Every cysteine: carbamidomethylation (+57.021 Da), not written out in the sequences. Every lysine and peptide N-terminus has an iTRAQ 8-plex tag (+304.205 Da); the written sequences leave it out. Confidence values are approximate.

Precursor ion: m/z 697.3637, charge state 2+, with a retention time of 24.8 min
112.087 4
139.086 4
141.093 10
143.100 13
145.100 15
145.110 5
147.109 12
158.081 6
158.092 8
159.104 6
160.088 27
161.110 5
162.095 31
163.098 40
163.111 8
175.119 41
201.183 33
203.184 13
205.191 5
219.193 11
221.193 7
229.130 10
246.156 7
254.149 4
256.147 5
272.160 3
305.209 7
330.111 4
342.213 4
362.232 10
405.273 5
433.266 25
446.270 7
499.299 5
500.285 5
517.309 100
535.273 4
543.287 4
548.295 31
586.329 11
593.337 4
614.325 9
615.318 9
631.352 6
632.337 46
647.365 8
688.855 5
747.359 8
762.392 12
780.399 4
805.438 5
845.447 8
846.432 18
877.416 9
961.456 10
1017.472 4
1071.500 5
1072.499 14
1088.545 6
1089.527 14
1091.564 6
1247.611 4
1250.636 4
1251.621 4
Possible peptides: {"QDVDN[+0.9840]ASLAR": 0.99}
Mods: deamidation on N5; Theoretical neutral mass: 1392.7152 Da; Intensity explained: 51%; Bonds covered: 8 of 9; Source protein: Vimentin (VIM, P08670); Position in protein: 208-217; Species: Homo sapiens; Order not shown by the fragments: S7-L8
Assignments: 175.119 (y1); 246.156 (y2); 446.270 (y4); 517.309 (y5); 632.337 (y6); 747.359 (y7); 846.432 (y8); 961.456 (y9); 433.266 (b1); 548.295 (b2); 647.365 (b3); 762.392 (b4); 877.416 (b5); 158.092 (y1-NH3); 229.130 (y2-NH3); 342.213 (y3-NH3); 499.299 (y5-H2O); 500.285 (y5-NH3); 614.325 (y6-H2O); 615.318 (y6-NH3); 1017.472 (b7-H2O); 405.273 (a1); 688.855 (prec-NH3^2); 254.149 (int(ASL-H2O)); 272.160 (int(ASL)); 112.087 (imm(R-NH3))

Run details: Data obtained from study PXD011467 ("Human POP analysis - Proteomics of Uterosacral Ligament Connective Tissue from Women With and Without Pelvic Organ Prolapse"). The analysed material came from Homo sapiens. Protease for the digest: trypsin. Acquisition was done on Q Exactive.